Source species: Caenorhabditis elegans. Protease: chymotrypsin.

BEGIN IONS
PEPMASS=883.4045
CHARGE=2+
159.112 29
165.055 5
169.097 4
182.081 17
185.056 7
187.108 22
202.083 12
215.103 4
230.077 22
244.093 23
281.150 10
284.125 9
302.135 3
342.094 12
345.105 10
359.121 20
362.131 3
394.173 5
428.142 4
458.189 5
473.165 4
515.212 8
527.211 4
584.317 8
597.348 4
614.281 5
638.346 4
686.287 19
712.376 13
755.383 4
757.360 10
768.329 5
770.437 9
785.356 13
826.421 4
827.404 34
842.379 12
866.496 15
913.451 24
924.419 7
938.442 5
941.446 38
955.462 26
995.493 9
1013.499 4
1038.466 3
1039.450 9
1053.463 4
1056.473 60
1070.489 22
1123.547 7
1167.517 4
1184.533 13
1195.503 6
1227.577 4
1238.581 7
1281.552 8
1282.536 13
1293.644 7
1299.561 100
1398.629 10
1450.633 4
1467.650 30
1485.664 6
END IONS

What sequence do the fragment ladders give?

The precursor, m/z 883.4045 with charge state 2+, has neutral mass 1764.794 Da.

y series, read from the C-terminus, beginning at water plus a proton (19.018):
y1 182.081: +163.063 = Y
y2 281.150: +99.069 = V
y(n) 1293.644: +1012.494 = a gap (residues unknown)
MH+ minus the last y ion: 472.16 = a gap (residues unknown)

b fragments, read from the N-terminus, starting with one proton (1.007):
b2 230.077: +229.070 = a gap consistent with D + N
b3 345.105: +115.028 = D
b4 473.165: +128.060 = Q
b6 686.287: +213.122 = a gap consistent with G + R, or N + V
b7 785.356: +99.069 = V
b8 842.379: +57.023 = G
b9 941.446: +99.067 = V
b10 1056.473: +115.027 = D
b11 1184.533: +128.060 = Q
b12 1299.561: +115.028 = D
b13 1398.629: +99.068 = V
b14 1485.664: +87.035 = S
Delta mass, final b ion to full peptide (MH+ minus water): 262.13 = a gap consistent with V + Y

Together the steps give {229.070}DQ{213.122}VGVDQDVSVY, with each open stretch written as its mass.

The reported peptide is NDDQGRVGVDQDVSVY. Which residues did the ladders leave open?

ND weighs 229.070, for the gap of 229.070.
GR weighs 213.123, for the gap of 213.122.
Whole peptide: calculated 1764.791 Da, measured 1764.794.

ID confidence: 0.99
Interpreted peaks: 182.081: y1, 281.150: y2, 1293.644: y12, 230.077: b2, 345.105: b3, 473.165: b4, 686.287: b6, 785.356: b7, 842.379: b8, 941.446: b9, 1056.473: b10, 1184.533: b11, 1299.561: b12, 1398.629: b13, 1485.664: b14, 768.329: b7-NH3, 1038.466: b10-H2O, 1039.450: b10-NH3, 1281.552: b12-H2O, 1282.536: b12-NH3, 1467.650: b14-H2O, 202.083: a2, 757.360: a7, 913.451: a9, 159.112: internal VS-CO, 169.097: internal VS-H2O, 187.108: internal VS, 215.103: internal VD, 244.093: internal DQ, 284.125: internal DVS-H2O, 302.135: internal DVS, 359.121: internal DDQ, 458.189: internal VDQD